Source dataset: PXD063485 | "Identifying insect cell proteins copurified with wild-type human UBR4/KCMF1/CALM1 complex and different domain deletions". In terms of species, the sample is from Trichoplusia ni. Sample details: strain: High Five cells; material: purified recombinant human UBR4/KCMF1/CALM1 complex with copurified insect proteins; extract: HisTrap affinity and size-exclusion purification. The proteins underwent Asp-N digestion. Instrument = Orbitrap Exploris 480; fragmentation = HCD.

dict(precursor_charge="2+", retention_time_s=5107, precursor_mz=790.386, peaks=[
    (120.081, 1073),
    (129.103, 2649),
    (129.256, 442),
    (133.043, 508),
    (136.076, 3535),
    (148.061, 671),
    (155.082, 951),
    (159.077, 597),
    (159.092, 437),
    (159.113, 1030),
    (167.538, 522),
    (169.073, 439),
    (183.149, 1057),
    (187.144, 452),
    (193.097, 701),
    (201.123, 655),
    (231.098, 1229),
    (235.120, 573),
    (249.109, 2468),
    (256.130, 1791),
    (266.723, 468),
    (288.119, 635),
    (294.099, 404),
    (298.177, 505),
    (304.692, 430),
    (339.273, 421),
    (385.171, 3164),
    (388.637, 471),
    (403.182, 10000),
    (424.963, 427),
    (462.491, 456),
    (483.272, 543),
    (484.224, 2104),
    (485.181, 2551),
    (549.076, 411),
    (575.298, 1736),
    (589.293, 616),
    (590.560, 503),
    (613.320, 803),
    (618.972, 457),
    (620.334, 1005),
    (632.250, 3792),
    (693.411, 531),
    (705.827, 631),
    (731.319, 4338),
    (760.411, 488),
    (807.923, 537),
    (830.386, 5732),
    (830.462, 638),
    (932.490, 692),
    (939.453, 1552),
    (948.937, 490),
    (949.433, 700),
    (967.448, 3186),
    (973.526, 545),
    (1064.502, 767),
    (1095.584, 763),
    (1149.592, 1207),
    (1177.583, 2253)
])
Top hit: (+42.01)-SSMHFVVHPLPGTE
Match probability: 0.99
Elemental formula: C71H106N18O21S; Calculated mass: 1578.7501 Da; Explained intensity: 69%; Bond coverage: 9 of 13; Source protein: HECT-type E3 ubiquitin transferase (LOC113492745, A0A7E5VD20); Protein positions: 2-15; Measured neutral mass: 1578.757 Da
Annotated peaks:
120.081: imm(F)
148.061: y1
155.082: int. PG
159.077: int. GT
231.098: y2-H2O
235.120: int. HP
249.109: y2
256.130: int. PGT
288.119: y3-H2O
385.171: y4-H2O
403.182: y4
483.272: int. HFVV
484.224: b8++
485.181: b4
589.293: b10++
613.320: y6
632.250: b5
731.319: b6
830.386: b7
939.453: a8
949.433: b8-H2O
967.448: b8
1064.502: b9
1095.584: y10
1149.592: a10
1177.583: b10